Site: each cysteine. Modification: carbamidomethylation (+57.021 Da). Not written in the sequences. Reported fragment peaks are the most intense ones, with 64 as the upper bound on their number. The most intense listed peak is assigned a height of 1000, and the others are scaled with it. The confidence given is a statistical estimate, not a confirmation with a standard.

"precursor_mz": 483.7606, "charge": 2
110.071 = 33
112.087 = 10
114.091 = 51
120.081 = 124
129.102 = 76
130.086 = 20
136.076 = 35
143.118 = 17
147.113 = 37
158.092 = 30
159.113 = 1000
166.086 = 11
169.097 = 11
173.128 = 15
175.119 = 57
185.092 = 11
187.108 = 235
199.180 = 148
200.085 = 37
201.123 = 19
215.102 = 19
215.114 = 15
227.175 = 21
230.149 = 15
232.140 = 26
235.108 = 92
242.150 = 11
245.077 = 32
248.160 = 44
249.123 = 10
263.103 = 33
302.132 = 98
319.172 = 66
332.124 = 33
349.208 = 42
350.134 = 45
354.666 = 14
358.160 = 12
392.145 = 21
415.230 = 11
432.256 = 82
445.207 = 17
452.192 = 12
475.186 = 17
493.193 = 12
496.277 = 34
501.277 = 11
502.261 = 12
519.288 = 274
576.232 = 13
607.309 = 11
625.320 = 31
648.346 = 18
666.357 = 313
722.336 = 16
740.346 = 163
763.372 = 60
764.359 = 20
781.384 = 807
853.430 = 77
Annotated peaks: 147.11 -> y1+ +K, 248.16 -> y2+ +T, 349.21 -> y3+ +T, 496.28 -> y4+ +F, 625.32 -> y5+ +E, 740.35 -> y6+ +D, 853.43 -> y7+ +L, 227.18 -> b2+ +LL, 129.10 -> y1-H2O+, 130.09 -> y1-NH3+, 230.15 -> y2-H2O+, 607.31 -> y5-H2O+, 722.34 -> y6-H2O+, 199.18 -> a2+, 120.08 -> imm F
Rank 1: LLDEFTTK - 99%
Molecular formula: C44H71N9O15; Theoretical neutral mass: 965.5070 Da; Error: -0.3 ppm; Intensity explained: 19%; Backbone bonds with an ion: 7 of 7; Protein: Syntaxin-binding protein 3 (STXBP3, A3KMZ0); Residues: 36-43; Organism: Bos taurus; Cleavage: one end was not made by the enzyme

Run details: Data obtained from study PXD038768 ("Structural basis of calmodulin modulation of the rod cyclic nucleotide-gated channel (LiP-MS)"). Taxon: Bos taurus. Sample details: material: rod outer segment membranes. The peptides result from digestion with trypsin. The instrument was Orbitrap Exploris 480, and the fragmentation method was HCD.